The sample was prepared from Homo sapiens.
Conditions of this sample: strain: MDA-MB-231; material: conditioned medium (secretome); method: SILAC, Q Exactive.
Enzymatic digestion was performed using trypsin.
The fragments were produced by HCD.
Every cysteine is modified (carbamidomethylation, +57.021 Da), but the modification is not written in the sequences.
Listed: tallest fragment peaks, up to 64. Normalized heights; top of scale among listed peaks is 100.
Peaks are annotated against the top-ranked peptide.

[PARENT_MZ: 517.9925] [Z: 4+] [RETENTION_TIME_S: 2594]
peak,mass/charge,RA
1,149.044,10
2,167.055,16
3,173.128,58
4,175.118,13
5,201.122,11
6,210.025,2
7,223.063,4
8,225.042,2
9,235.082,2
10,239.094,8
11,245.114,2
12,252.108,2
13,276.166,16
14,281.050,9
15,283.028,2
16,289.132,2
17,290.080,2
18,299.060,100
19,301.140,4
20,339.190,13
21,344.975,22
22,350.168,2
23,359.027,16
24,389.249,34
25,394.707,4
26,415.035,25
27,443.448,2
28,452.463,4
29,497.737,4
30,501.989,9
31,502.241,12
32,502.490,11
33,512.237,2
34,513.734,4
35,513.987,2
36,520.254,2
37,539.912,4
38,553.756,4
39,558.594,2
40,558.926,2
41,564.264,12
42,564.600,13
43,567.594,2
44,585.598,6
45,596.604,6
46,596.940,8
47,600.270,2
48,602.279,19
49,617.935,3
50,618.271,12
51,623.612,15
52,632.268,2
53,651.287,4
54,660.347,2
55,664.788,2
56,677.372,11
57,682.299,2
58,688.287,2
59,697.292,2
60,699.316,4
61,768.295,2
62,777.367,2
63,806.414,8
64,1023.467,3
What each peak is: a2 173.128, y1 175.118, b2 201.122, y2 276.166, y5^2+ 339.190, y3 389.249, y6-18^2+ 394.707, prec-64^4+ 501.989, prec-64^4+ isotope 502.241, prec-64^4+ 2nd isotope 502.490, y8^2+ 512.237, prec-17^4+ 513.734, prec-17^4+ isotope 513.987, y12^3+ 539.912, y13^3+ 585.598, y14^3+ 623.612, b10^2+ 632.268, y5-17 660.347, y5 677.372, b12-17^2+ 768.295, y6 806.414, y8 1023.467
Rank 1: SLNHRYQM(ox)GCECKITR
Confidence: secure, 99%
Modifications: oxidation on M8; Mass error: +0.4 ppm; Matched intensity: 41%; Bonds covered: 9 of 15; Organism: Homo sapiens; Precursor neutral mass: 2067.941 Da